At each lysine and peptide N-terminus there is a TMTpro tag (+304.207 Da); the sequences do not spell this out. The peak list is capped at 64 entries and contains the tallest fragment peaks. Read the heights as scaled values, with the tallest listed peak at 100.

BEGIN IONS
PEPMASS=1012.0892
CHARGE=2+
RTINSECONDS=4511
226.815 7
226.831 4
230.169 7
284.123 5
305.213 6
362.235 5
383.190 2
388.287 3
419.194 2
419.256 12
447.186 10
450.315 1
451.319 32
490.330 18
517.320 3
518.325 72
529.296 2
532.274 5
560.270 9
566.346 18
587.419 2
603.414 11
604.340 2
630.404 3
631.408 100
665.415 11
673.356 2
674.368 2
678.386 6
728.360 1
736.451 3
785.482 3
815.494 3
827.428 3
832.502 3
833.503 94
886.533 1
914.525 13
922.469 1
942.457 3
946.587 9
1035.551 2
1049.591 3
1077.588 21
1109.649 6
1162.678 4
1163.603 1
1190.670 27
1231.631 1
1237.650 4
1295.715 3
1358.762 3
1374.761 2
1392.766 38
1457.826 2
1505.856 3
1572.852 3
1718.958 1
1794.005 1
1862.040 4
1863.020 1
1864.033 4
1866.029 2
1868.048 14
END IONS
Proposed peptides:
1) GGVIPGEYIPAVDK	0.99
Modified residues: only the fixed ones
Molecular formula: C81[13C]14H153N17[15N]4O26
Calculated mass: 2022.1647 Da
Share of listed intensity explained: 85%
Backbone bonds with an ion: 13 of 13
Observed mass: 2022.164 Da
Ion assignments:
- internal PGE, 284.123
- tag ion, 305.213
- b1, 362.235
- internal PAVD, 383.190
- b2, 419.256
- internal PGEY, 447.186
- y1, 451.319
- a3, 490.330
- b3, 518.325
- internal PGEYI, 560.270
- y2, 566.346
- a4, 603.414
- b4, 631.408
- y3, 665.415
- y4, 736.451
- b6, 785.482
- y5-H2O, 815.494
- y5, 833.503
- a7, 886.533
- b7, 914.525
- y6, 946.587
- a8, 1049.591
- b8, 1077.588
- y7, 1109.649
- a9, 1162.678
- b9, 1190.670
- y9, 1295.715
- b11, 1358.762
- y10-H2O, 1374.761
- y10, 1392.766
- b12, 1457.826
- y11, 1505.856
- b13, 1572.852

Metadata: The digestion used trypsin. The experiment used Orbitrap Fusion Lumos as its mass spectrometer.